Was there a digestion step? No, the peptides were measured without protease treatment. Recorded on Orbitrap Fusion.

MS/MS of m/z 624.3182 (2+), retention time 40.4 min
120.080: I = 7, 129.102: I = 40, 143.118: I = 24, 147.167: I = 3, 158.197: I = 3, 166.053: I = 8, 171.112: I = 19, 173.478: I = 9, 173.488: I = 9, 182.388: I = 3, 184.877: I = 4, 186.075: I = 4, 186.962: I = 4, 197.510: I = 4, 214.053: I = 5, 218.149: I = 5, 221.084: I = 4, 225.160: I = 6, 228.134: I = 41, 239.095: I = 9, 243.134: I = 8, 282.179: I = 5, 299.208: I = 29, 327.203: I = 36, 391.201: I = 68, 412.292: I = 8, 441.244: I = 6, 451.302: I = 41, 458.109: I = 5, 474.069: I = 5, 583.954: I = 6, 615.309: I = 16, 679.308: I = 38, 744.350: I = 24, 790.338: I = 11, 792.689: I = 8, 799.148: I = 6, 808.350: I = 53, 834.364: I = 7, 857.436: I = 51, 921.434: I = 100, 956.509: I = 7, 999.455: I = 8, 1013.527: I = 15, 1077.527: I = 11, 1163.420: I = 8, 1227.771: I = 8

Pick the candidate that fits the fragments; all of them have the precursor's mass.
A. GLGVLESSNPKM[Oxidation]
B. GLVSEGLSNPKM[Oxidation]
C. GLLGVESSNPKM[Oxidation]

Chosen: A (GLGVLESSNPKM[Oxidation]). Matched b and y fragment ions: 10 for A, 5 for B and 7 for C.

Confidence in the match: 99%
Peak labels: 143.12 is a2, 166.05 is y1, 171.11 is b2, 228.13 is b3, 243.13 is int LE, 299.21 is a4, 327.20 is b4, 391.20 is y3, 441.24 is y4-CH4SO, 615.31 is prec-H2O 2+, 679.31 is y6, 744.35 is y7-CH4SO, 790.34 is y7-H2O, 808.35 is y7, 857.44 is b9, 921.43 is y8, 956.51 is y9-CH4SO, 1013.53 is y10-CH4SO, 1077.53 is y10